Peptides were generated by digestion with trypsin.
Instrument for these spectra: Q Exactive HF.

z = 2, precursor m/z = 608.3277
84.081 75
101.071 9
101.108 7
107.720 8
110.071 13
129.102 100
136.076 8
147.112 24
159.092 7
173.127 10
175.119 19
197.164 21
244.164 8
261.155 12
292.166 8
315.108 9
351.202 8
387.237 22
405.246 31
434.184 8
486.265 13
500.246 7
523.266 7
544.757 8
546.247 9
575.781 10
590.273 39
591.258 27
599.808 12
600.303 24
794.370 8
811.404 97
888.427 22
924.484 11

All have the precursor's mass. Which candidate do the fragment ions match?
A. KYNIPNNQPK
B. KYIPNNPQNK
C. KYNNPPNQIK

(B)

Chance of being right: 99%
Annotation: {"imm K-NH3": 84.081, "imm Q": 101.071, "a1": 101.108, "y1-H2O": 129.102, "imm Y": 136.076, "y1": 147.112, "y2": 261.155, "b2": 292.166, "b3-H2O": 387.237, "b3": 405.246, "y4": 486.265, "prec-NH3++": 599.808, "y5": 600.303, "y7-NH3": 794.370, "y7": 811.404, "y8": 924.484}